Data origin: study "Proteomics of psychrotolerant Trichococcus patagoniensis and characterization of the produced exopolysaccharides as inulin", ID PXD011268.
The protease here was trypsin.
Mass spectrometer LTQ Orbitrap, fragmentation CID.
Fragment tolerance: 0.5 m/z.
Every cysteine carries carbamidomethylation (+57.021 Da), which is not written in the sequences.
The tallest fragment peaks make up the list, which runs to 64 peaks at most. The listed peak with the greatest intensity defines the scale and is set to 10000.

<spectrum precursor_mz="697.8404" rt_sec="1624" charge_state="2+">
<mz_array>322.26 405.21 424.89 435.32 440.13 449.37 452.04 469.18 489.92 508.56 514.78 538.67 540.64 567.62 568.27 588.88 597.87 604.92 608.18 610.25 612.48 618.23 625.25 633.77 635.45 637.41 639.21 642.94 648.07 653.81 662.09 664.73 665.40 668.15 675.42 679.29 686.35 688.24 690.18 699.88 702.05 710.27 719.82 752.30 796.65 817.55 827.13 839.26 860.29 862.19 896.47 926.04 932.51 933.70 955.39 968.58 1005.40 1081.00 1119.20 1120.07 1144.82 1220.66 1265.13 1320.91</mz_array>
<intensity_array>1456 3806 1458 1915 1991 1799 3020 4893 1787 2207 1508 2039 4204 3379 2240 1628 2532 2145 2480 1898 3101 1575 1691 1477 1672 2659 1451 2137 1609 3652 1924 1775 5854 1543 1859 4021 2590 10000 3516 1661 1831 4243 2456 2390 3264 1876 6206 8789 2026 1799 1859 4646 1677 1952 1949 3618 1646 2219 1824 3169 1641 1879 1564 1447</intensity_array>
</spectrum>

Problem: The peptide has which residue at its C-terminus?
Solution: That is arginine (R).

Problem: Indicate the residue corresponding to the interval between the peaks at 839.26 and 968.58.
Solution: Observed 129.32, residue mass 129.04, matched to glutamate (E).

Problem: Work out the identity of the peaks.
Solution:
m/z 322.26: y2
m/z 469.18: y3
m/z 568.27: y4
m/z 639.21: y5
m/z 710.27: y6
m/z 839.26: y7
m/z 968.58: y8
m/z 597.87: y10++
m/z 827.13: b8
m/z 1220.66: b11

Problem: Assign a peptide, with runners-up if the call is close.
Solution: EALLEEAAVM[Oxidation]M[Oxidation]R - very strong, 99%

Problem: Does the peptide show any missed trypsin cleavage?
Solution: Missed sites: 0.

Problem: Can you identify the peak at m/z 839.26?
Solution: The ion at m/z 839.26 is y7, corresponding to the last 7 residues (EAAVMMR), charge 1+.